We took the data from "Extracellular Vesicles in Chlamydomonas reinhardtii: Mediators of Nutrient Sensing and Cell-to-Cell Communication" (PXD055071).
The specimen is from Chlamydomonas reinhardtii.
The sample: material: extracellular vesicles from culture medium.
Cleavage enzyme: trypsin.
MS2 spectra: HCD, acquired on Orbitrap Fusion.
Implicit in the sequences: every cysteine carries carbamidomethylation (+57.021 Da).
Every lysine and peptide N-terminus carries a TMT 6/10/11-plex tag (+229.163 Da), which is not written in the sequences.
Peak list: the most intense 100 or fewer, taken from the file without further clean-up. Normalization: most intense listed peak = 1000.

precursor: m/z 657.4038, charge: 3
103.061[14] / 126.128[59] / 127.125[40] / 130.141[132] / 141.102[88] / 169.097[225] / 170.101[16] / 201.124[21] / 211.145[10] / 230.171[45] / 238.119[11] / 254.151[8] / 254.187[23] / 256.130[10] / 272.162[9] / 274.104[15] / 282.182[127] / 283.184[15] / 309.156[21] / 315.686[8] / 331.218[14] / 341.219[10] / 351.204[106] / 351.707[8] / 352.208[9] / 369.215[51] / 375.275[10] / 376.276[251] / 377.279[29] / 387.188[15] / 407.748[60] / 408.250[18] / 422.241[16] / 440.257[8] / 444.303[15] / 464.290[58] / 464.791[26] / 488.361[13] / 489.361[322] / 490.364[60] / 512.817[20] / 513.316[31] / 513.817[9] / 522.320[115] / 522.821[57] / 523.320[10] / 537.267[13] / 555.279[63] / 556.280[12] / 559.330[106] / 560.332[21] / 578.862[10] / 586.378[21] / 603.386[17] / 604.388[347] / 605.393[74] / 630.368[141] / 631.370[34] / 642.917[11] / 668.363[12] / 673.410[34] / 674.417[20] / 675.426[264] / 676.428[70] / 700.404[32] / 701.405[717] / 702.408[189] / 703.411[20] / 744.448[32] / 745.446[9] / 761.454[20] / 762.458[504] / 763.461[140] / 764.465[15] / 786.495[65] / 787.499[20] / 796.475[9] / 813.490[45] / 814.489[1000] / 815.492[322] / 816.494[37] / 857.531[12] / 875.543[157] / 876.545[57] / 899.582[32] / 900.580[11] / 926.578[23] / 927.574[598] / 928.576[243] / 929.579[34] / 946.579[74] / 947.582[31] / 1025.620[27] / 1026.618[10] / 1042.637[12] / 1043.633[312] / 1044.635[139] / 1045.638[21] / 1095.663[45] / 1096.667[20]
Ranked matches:
1) TLDAALLPALSADLK	0.99
Elemental formula: C84[13C]8H158N18[15N]2O26 | Precursor error: +1.5 ppm | Share of listed intensity explained: 93% | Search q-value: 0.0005 | Protein match: Uncharacterized protein (CHLRE_01g011000v5, A8HP90) | Taxon: Chlamydomonas reinhardtii | Residues the ladder does not order: none
Explained peaks: 376.28 y1, 489.36 y2, 604.39 y3, 675.43 y4, 762.46 y5, 875.54 y6, 946.58 y7, 1043.63 y8, 522.32 y8^2, 578.86 y9^2, 331.22 b1, 444.30 b2, 559.33 b3, 630.37 b4, 701.41 b5, 814.49 b6, 927.57 b7, 1095.66 b9, 586.38 y3-H2O, 744.45 y5-H2O, 857.53 y6-H2O, 1025.62 y8-H2O, 513.32 y8-H2O^2, 796.48 b6-H2O, 673.41 a5, 786.50 a6, 899.58 a7, 141.10 int. PA-CO, 169.10 int. PA, 201.12 int. LS, 211.15 int. LP, 254.15 int. ALS-H2O, 272.16 int. ALS, 274.10 int. SAD, 282.18 int. LPA, 369.22 int. PALS, 387.19 int. LSAD, 555.28 int. PALSAD, 230.17 intact tag, 126.13 tag reporter, 127.13 tag reporter, 130.14 tag reporter, 170.10 int. PA isotope, 283.18 int. LPA isotope, 377.28 y1 isotope, 490.36 y2 isotope, 513.82 y8-H2O^2 isotope, 522.82 y8^2 isotope, 523.32 y8^2 2nd isotope, 556.28 int. PALSAD isotope, 560.33 b3 isotope, 605.39 y3 isotope, 631.37 b4 isotope, 674.42 a5 isotope, 676.43 y4 isotope, 702.41 b5 isotope, 703.41 b5 2nd isotope, 745.45 y5-H2O isotope, 763.46 y5 isotope, 764.47 y5 2nd isotope, 787.50 a6 isotope, 815.49 b6 isotope, 816.49 b6 2nd isotope, 876.55 y6 isotope, 900.58 a7 isotope, 928.58 b7 isotope, 929.58 b7 2nd isotope, 947.58 y7 isotope, 1026.62 y8-H2O isotope, 1044.64 y8 isotope, 1045.64 y8 2nd isotope, 1096.67 b9 isotope